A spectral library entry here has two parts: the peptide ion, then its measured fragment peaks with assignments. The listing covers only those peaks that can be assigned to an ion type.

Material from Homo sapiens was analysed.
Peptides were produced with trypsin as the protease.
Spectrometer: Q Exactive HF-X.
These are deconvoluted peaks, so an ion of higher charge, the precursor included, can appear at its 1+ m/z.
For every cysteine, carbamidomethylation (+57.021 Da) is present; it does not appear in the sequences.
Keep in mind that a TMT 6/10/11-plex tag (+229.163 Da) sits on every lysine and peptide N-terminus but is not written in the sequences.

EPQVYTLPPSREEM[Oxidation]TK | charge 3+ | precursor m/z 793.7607
136.08 ... 62 Imm-Y
230.17 ... 756 cleaved tag
325.19 ... 121 int PQV
331.22 ... 313 a_1
359.21 ... 747 b_1
376.28 ... 337 y_1
456.27 ... 30 b_2
460.30 ... 74 y_2-NH3
477.32 ... 55 y_2
560.36 ... 48 y_3-CH4SO
584.33 ... 130 b_3
655.40 ... 54 a_4
683.39 ... 157 b_4
749.42 ... 43 b_11(2+)
767.41 ... 44 y_11(2+)
846.46 ... 39 b_5
947.50 ... 142 b_6
1042.58 ... 48 b_7-H2O
1060.59 ... 143 b_7
1255.69 ... 343 y_9-CH4SO
1302.66 ... 59 y_9-NH3
1319.68 ... 114 y_9
1469.82 ... 75 y_11-CH4SO
1632.88 ... 182 y_12-CH4SO
1731.95 ... 146 y_13-CH4SO
1755.91 ... 50 b_13
1957.06 ... 1000 y_15-CH4SO
2021.05 ... 143 y_15
Probability correct: 99%

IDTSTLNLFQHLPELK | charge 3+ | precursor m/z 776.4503
101.07 ... 78 Imm-Q
102.05 ... 41 Imm-E
110.07 ... 682 Imm-H
120.08 ... 365 Imm-F
183.15 ... 40 int LP-CO
200.14 ... 29 int LN-CO
211.14 ... 31 int LP
223.16 ... 72 int HL-CO
227.10 ... 56 int PE
228.13 ... 73 int LN
230.17 ... 522 cleaved tag
243.13 ... 25 int EL
251.15 ... 91 int HL
315.26 ... 31 a_1
343.25 ... 57 b_1
376.28 ... 342 y_1
379.21 ... 29 int QHL
458.28 ... 71 b_2
489.36 ... 229 y_2
559.33 ... 61 b_3
618.40 ... 55 y_3
646.36 ... 38 b_4
715.46 ... 1000 y_4
729.40 ... 76 b_5-H2O
747.41 ... 200 b_5
828.54 ... 144 y_5
842.48 ... 88 b_6-H2O
860.49 ... 136 b_6
965.60 ... 43 y_6
974.54 ... 481 b_7
1087.62 ... 326 b_8
1234.69 ... 161 b_9
1362.75 ... 155 b_10
1499.81 ... 25 b_11
Probability correct: 99%

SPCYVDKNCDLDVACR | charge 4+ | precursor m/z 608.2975
112.09 ... 56 Imm-R-NH3
133.04 ... 108 Imm-C(cam)
136.08 ... 970 Imm-Y
158.09 ... 95 y_1-NH3
175.12 ... 482 y_1
230.17 ... 1000 cleaved tag
317.20 ... 307 b_1
318.12 ... 128 y_2-NH3
389.16 ... 57 y_3-NH3
406.19 ... 254 y_3
505.25 ... 474 y_4
546.29 ... 138 a_3
574.29 ... 730 b_3
587.33 ... 70 int DKN
620.28 ... 393 y_5
709.35 ... 196 a_4
733.37 ... 204 y_6
737.35 ... 426 b_4
848.39 ... 70 y_7
1308.70 ... 99 b_7
1594.75 ... 182 y_11
1697.80 ... 198 b_10
Probability correct: 99%

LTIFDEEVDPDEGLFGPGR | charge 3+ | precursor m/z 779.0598
102.05 ... 315 Imm-E
120.08 ... 223 Imm-F
175.12 ... 96 y_1
185.09 ... 116 int DP-CO
213.09 ... 242 int DP
215.10 ... 33 int VD
217.08 ... 46 int DE-CO
230.17 ... 257 cleaved tag
241.08 ... 58 int EE-H2O
245.08 ... 166 int DE
259.09 ... 65 int EE
263.10 ... 114 int FD
302.10 ... 63 int DEG
312.17 ... 119 y_3-NH3
315.26 ... 100 a_1
328.11 ... 74 int DPD
329.19 ... 132 y_3
342.13 ... 117 int PDE
343.25 ... 218 b_1
356.11 ... 32 int DEE-H2O
369.19 ... 106 y_4-NH3
374.12 ... 38 int DEE
386.21 ... 384 y_4
399.15 ... 106 int PDEG
444.30 ... 324 b_2
512.23 ... 35 int PDEGL
516.26 ... 47 y_5-NH3
529.39 ... 76 a_3
533.28 ... 358 y_5
539.38 ... 64 b_3-H2O
557.39 ... 507 b_3
646.37 ... 65 y_6
676.46 ... 37 a_4
703.39 ... 350 y_7
704.45 ... 278 b_4
814.42 ... 67 y_8-H2O
819.48 ... 757 b_5
832.43 ... 390 y_8
920.53 ... 76 a_6
947.46 ... 183 y_9
948.52 ... 443 b_6
1026.49 ... 44 y_10-H2O
1044.51 ... 1000 y_10
1049.57 ... 109 a_7
1077.57 ... 491 b_7
1159.54 ... 172 y_11
1176.63 ... 48 b_8
1291.66 ... 209 b_9
Probability correct: 99%

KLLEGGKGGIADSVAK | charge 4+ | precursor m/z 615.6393
230.17 ... 345 cleaved tag
376.28 ... 237 y_1
447.31 ... 192 y_2
546.38 ... 38 y_3
587.43 ... 102 b_1
633.41 ... 141 y_4
672.52 ... 64 a_2
700.51 ... 78 b_2
748.44 ... 48 y_5
785.60 ... 40 a_3
813.60 ... 73 b_3
819.48 ... 64 y_6
880.52 ... 27 y_14(2+)
914.64 ... 27 a_4
942.64 ... 64 b_4
1517.91 ... 78 y_12
1527.98 ... 121 b_9
1613.07 ... 125 a_10
1641.07 ... 78 b_10
1646.95 ... 37 y_13
1827.13 ... 430 b_12
1896.15 ... 35 b_13-H2O
1914.16 ... 168 b_13
2013.23 ... 41 b_14
2459.54 ... 1000 precursor
Probability correct: 99%